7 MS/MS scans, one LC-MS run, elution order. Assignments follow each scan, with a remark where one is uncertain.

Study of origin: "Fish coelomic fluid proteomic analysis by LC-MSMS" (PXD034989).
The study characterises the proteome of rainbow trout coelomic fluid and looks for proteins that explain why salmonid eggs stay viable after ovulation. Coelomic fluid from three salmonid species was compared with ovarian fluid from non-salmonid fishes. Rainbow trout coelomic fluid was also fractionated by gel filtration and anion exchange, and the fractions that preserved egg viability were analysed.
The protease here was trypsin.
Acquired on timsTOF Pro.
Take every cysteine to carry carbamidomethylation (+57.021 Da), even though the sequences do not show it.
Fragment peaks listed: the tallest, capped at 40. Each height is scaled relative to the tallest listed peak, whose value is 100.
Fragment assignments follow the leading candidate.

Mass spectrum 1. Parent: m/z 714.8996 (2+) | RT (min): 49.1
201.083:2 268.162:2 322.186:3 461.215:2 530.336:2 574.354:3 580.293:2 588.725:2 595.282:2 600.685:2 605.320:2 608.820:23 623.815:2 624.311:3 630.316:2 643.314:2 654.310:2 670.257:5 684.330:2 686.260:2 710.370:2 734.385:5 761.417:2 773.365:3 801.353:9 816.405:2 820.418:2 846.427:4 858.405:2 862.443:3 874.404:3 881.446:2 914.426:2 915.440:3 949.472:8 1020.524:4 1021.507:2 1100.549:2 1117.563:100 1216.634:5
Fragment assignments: 574.35 (y6+); 734.39 (y7+ +C); 862.44 (y8+ +Q); 949.47 (y9+ +S); 1117.56 (y11+ +PA); 1216.63 (y12+ +V); 608.82 (y12++)
Candidate: IVVPASQCGSLIGK
Estimated confidence: 50%
Alternatives: LVVPASQCGSLIGK (50%)
Mass alone cannot separate the I and L versions.

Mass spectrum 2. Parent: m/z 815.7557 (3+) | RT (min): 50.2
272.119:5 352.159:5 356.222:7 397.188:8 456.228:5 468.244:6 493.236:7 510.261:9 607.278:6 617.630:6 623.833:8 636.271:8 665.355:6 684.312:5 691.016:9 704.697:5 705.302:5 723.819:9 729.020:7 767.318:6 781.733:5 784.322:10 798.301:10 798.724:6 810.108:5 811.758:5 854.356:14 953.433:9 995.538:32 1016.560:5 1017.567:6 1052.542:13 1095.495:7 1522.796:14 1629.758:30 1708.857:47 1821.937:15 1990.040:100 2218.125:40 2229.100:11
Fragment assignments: 1016.56 (y9+); 623.83 (y11++ +TE); 1522.80 (y13+ +IY); 1708.86 (y15+ +AD); 1821.94 (y16+ +I); 1990.04 (y18+ +PA); 995.54 (y18++); 1052.54 (y19++ +N); 2218.13 (y20+ +N); 456.23 (b4+); 607.28 (b6-NH3+); 468.24 (int(PAIAD)); 1017.57 (y9+ iso1)
Candidate: NINNPAIADIYTEHPHQVTVAK
Estimated confidence: 90%

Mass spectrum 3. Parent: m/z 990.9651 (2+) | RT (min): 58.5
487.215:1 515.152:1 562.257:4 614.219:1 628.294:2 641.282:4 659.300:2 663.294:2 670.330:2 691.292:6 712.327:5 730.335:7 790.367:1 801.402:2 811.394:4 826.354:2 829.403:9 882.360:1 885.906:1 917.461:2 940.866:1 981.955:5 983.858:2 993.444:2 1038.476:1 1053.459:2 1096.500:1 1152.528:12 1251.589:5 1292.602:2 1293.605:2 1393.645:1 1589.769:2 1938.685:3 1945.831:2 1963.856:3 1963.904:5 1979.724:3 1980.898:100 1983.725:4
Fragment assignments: 562.26 (y5+); 790.37 (y7+ +DI); 1038.48 (y9+ +TF); 1152.53 (y11+ +GG); 1251.59 (y12+ +V); 1393.65 (y14+ +AA); 487.22 (b6+); 659.30 (b8+ +TA); 730.34 (b9+ +A); 829.40 (b10+ +V); 641.28 (b8-H2O+); 712.33 (b9-H2O+); 811.39 (b10-H2O+); 981.96 (p-H2O++)
Candidate: GTGGVDTAAVGGTFDISNADR
Estimated confidence: 90%

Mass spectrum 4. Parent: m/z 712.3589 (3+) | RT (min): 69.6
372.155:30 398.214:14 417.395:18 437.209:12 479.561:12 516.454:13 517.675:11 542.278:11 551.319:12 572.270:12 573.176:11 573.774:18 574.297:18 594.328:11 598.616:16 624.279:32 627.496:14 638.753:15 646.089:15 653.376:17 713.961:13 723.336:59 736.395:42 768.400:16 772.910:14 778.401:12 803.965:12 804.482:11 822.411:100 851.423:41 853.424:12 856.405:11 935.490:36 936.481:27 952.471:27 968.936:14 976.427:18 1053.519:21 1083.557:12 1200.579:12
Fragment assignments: 551.32 (y5+); 736.40 (y8+ +GAG); 851.42 (y9+ +D); 952.47 (y10+ +T); 1053.52 (y11+ +T); 1200.58 (y12+ +F); 624.28 (b6+); 723.34 (b7+ +V); 822.41 (b8+ +V); 935.49 (b9+ +L)
Candidate: SHLGNDVVLFTTDGAGAGYLK
Estimated confidence: 90%

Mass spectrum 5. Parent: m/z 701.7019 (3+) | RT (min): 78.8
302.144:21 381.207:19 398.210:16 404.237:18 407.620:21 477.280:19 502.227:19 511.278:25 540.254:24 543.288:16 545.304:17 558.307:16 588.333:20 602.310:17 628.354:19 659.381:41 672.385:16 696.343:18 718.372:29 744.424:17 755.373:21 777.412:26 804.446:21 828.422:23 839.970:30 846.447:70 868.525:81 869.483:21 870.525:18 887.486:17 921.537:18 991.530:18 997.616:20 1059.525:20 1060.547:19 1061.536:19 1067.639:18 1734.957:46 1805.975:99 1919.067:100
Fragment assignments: 659.38 (y6+); 887.49 (y8+ +DL); 1059.53 (y10+ +GD); 718.37 (b7+); 846.45 (b8+ +Q); 869.48 (y8-H2O+); 302.14 (b3-H2O+); 828.42 (b8-H2O+)
Candidate: FTAAVDIQVVGDDLTVTNPK
Estimated confidence: 90%

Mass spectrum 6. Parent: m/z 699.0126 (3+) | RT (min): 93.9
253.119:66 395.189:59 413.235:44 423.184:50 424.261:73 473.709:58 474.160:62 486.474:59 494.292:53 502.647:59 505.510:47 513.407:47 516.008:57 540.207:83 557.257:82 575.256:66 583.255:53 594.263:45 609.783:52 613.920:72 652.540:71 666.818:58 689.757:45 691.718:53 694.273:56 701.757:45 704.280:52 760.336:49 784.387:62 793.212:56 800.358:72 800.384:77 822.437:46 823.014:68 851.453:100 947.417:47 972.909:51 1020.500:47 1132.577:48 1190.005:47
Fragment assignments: 494.29 (y4+); 851.45 (y7+ +DEL); 704.28 (b6+); 1132.58 (y10-NH3+); 800.36 (b7-NH3+)
Candidate: ADLEM[+15.9949]QIEGLQDELAYLK
Estimated confidence: 60%
Alternatives: another sequence or form (40%)

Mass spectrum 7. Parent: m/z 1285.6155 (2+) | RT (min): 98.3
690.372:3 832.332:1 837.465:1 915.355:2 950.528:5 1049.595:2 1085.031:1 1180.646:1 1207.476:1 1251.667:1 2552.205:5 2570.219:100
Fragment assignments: 690.37 (y6+); 950.53 (y8+ +LF); 1049.60 (y9+ +V); 1180.65 (y10+ +M); 1251.67 (y11+ +A); 832.33 (b8+); 915.36 (b9-H2O+); 2570.22 (p+)
Candidate: VSTDGEDQTASDLAMVLFETATLR
Estimated confidence: 90%